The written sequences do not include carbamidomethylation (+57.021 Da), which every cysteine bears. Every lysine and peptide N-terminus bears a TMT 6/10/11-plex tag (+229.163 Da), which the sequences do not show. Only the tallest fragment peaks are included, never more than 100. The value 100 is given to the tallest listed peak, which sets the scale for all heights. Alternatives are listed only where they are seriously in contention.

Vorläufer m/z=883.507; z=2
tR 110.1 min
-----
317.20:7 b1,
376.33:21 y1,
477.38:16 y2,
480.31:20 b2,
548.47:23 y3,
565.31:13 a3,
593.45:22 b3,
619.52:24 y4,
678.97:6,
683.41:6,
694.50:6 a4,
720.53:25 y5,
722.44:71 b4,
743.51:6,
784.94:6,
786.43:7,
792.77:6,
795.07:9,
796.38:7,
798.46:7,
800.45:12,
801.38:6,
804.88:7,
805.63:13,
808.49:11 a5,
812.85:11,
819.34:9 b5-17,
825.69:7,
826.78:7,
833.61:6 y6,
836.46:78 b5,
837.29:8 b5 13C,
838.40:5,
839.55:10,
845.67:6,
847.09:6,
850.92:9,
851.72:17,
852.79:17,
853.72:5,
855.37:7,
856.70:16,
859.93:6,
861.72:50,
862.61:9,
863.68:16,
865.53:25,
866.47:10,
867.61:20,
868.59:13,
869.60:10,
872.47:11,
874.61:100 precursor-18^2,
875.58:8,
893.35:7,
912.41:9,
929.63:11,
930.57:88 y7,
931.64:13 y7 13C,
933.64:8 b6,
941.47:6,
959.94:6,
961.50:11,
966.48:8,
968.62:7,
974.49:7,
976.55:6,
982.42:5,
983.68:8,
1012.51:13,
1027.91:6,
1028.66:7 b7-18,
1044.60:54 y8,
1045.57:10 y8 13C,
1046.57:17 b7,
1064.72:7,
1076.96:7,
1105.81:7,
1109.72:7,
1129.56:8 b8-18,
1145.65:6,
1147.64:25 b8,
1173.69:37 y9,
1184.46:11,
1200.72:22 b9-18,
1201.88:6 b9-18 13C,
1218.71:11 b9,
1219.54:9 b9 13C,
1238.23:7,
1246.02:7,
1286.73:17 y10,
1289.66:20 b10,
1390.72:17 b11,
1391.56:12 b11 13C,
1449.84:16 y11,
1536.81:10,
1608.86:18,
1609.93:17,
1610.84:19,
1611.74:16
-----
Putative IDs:
1. SYLENPLTAATK	firm, 99%
Formula: C74[13C]8H134N16[15N]2O24; Calculated mass: 1765.0027 Da; Organism: Homo sapiens; Order not fixed by the main ion series: none

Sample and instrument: The sample derives from Homo sapiens. The protein sample was treated with trypsin for digestion. The fragmentation method was CID, and the measurements were made on Orbitrap Fusion Lumos. Fragment m/z values are accurate only to about 0.5.